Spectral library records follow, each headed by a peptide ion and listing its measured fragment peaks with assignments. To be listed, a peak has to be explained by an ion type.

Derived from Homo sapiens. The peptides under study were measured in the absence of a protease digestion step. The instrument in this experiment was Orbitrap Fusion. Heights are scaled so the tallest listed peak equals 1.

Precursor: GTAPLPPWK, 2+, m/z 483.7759
129.103 (0.09) = y1-H2O
130.086 (0.03) = y1-NH3
141.066 (0.16) = b2-H2O
147.113 (0.07) = y1
159.076 (0.03) = b2
169.097 (0.02) = int AP
183.149 (0.16) = int PL-CO
211.144 (0.06) = int PL
212.103 (0.07) = b3-H2O
264.152 (0.02) = y4++
284.140 (0.07) = int PW
333.193 (0.05) = y2
369.221 (0.03) = y6++
381.191 (0.02) = int PPW
430.245 (0.19) = y3
509.287 (0.07) = y4-H2O
527.298 (1.00) = y4
640.386 (0.02) = y5
737.434 (0.13) = y6
791.440 (0.05) = y7-NH3
808.471 (0.03) = y7
How sure: 0.99

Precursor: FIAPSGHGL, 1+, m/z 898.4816
167.093 (0.06) = int GH-CO
169.098 (0.02) = int AP
195.088 (0.12) = int GH
224.103 (0.02) = int PSG-H2O
233.165 (0.14) = a2
242.114 (0.02) = int PSG
252.108 (0.01) = int GHG
261.160 (0.11) = b2
264.109 (0.02) = int SGH-H2O
282.120 (0.01) = int SGH
308.172 (0.01) = y3-H2O
326.183 (0.34) = y3
332.198 (0.03) = b3
339.141 (0.02) = int SGHG
365.193 (0.03) = y4-H2O
379.173 (0.25) = int PSGH
383.204 (0.15) = y4
436.195 (0.14) = int PSGHG
452.224 (0.05) = y5-H2O
470.237 (0.12) = y5
549.279 (0.24) = y6-H2O
567.290 (1.00) = y6
620.316 (0.12) = y7-H2O
638.327 (0.54) = y7
682.368 (0.15) = a7
710.362 (0.13) = b7
739.389 (0.02) = a8
749.377 (0.02) = b8-H2O
751.409 (0.01) = y8
767.386 (0.08) = b8
880.469 (0.14) = p-H2O
How sure: 0.99

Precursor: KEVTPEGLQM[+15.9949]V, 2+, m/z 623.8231
201.123 (0.32) = y2-CH4SO
240.135 (0.21) = b2-H2O
258.145 (0.10) = b2
265.122 (0.51) = y2
284.125 (0.25) = int PEG
339.203 (0.15) = b3-H2O
357.214 (0.11) = b3
375.171 (0.11) = y3-H2O
393.182 (0.10) = y3
397.209 (0.24) = int PEGL
440.250 (0.57) = b4-H2O
458.261 (0.47) = b4
525.267 (0.38) = int PEGLQ
684.357 (0.14) = b6
723.370 (0.16) = b7-H2O
725.382 (0.40) = y7-CH4SO
741.383 (1.00) = b7
789.379 (0.40) = y7
854.465 (0.67) = b8
982.523 (0.83) = b9
How sure: 0.99

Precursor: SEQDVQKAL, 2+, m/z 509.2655
101.071 (0.38) = imm Q
102.055 (0.07) = imm E
132.102 (0.21) = y1
187.108 (0.13) = int DV-CO
189.087 (1.00) = a2
199.072 (0.09) = b2-H2O
203.139 (0.14) = y2
215.103 (0.10) = int DV
217.082 (0.60) = b2
228.135 (0.17) = int VQ
244.093 (0.30) = int QD
257.161 (0.19) = int QK
328.198 (0.09) = int QKA
331.235 (0.49) = y3
343.162 (0.32) = int QDV
345.141 (0.10) = b3
392.223 (0.20) = y7-H2O++
427.268 (0.10) = int VQKA
441.282 (0.18) = y4-H2O
442.158 (0.09) = b4-H2O
442.267 (0.24) = y4-NH3
459.293 (0.20) = y4
460.168 (0.27) = b4
471.220 (0.07) = int QDVQ
531.240 (0.11) = a5
541.225 (0.09) = b5-H2O
558.361 (0.17) = y5
559.238 (0.12) = b5
673.389 (0.22) = y6
783.439 (0.12) = y7-H2O
784.421 (0.20) = y7-NH3
801.450 (0.24) = y7
886.430 (0.14) = b8
How sure: 0.99

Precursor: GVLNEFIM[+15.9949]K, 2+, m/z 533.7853
120.081 (0.21) = imm F
129.103 (1.00) = a2
130.087 (0.03) = y1-NH3
147.113 (0.07) = y1
157.098 (0.18) = b2
228.135 (0.13) = int LN
230.150 (0.12) = y2-CH4SO
244.093 (0.10) = int NE
276.138 (0.04) = y2-H2O
277.119 (0.04) = y2-NH3
294.149 (0.33) = y2
343.234 (0.10) = y3-CH4SO
357.179 (0.09) = int LNE
391.162 (0.26) = int NEF
407.233 (0.17) = y3
490.303 (0.13) = y4-CH4SO
504.247 (0.12) = int LNEF
554.302 (0.18) = y4
619.345 (0.16) = y5-CH4SO
665.333 (0.04) = y5-H2O
683.344 (0.14) = y5
733.389 (0.48) = y6-CH4SO
780.355 (0.15) = y6-NH3
797.390 (0.38) = y6
846.476 (0.29) = y7-CH4SO
893.453 (0.04) = y7-NH3
910.473 (0.20) = y7
How sure: 0.99

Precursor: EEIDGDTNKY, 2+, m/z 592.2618
102.054 (0.18) = a1
136.076 (0.25) = imm Y
173.056 (0.06) = int DG
182.081 (0.21) = y1
201.124 (0.10) = int ID-CO
216.098 (0.05) = int TN
217.083 (0.06) = int DT
229.119 (0.21) = int ID
231.098 (0.71) = a2
241.082 (0.55) = b2-H2O
243.145 (0.23) = int NK
259.093 (0.64) = b2
286.142 (0.04) = int IDG
288.083 (0.10) = int DGD
293.150 (0.04) = y2-NH3
310.177 (0.37) = y2
389.132 (0.13) = int DGDT
407.193 (0.06) = y3-NH3
424.220 (0.16) = y3
508.241 (0.22) = y4-NH3
525.267 (0.20) = y4
623.268 (0.06) = y5-NH3
640.296 (0.10) = y5
680.291 (0.20) = y6-NH3
697.316 (0.65) = y6
794.330 (0.22) = y7-H2O
795.316 (0.41) = y7-NH3
812.343 (1.00) = y7
925.427 (0.48) = y8
How sure: 0.99